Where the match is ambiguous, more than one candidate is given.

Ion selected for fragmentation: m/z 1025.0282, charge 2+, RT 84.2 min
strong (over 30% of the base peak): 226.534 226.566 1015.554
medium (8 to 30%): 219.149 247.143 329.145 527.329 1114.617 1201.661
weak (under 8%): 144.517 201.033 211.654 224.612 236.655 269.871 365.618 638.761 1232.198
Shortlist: {"FVVDNC[Carbamidomethyl]ISVPVYQ[Deamidated]PVGVR": "likely"}
Interpreted peaks: 527.329 -> y5, 1015.554 -> y9, 1114.617 -> y10, 1201.661 -> y11, 247.143 -> b2, 219.149 -> a2, 329.145 -> int VDN

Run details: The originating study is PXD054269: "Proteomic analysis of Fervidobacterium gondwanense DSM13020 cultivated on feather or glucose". Organism(s): Fervidobacterium gondwanense DSM 13020. Experimental condition: strain: DSM 13020; genome: CP126501. Enzyme used for proteolysis: trypsin. The data come from Orbitrap Exploris 480.